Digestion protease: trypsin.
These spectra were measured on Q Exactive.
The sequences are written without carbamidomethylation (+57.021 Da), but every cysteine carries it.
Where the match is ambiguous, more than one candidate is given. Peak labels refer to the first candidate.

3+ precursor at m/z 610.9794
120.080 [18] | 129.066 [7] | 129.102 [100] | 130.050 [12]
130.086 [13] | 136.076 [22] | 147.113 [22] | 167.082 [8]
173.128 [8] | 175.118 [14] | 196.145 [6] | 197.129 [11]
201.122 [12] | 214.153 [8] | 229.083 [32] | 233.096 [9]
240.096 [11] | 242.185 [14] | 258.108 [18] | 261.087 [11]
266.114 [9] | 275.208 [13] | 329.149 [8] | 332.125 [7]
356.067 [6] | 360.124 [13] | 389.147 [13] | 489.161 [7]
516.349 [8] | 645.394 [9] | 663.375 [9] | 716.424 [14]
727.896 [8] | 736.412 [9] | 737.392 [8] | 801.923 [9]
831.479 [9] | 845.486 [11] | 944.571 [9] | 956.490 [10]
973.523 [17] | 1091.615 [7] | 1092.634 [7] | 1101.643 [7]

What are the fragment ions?
y1 147.113, y2 275.208, y4 516.349, y5 645.394, y6 716.424, y7 845.486, y8 973.523, y9 1101.643, y12(2+) 736.412, y13(2+) 801.923, b2 229.083, b3 360.124, b4 489.161, y1-H2O 129.102, y1-NH3 130.086, y8-NH3 956.490, y11-NH3(2+) 663.375, y12-NH3(2+) 727.896, a3 332.125, internal MEQ 389.147

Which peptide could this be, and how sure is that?
1. (+42.01)-GEMEQLKQEAEQLKK: 99%

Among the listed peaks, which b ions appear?
b2, b3 and b4.

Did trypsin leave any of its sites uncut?
The missed-cleavage count is 2, with no cut after K7 and K14.

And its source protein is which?
Guanine nucleotide-binding protein G(I)/G(S)/G(T) subunit beta-3 (Gnb3, P52287), residues 2 to 16.

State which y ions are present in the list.
y1, y2, y4, y5, y6, y7, y8, y9, y12 and y13.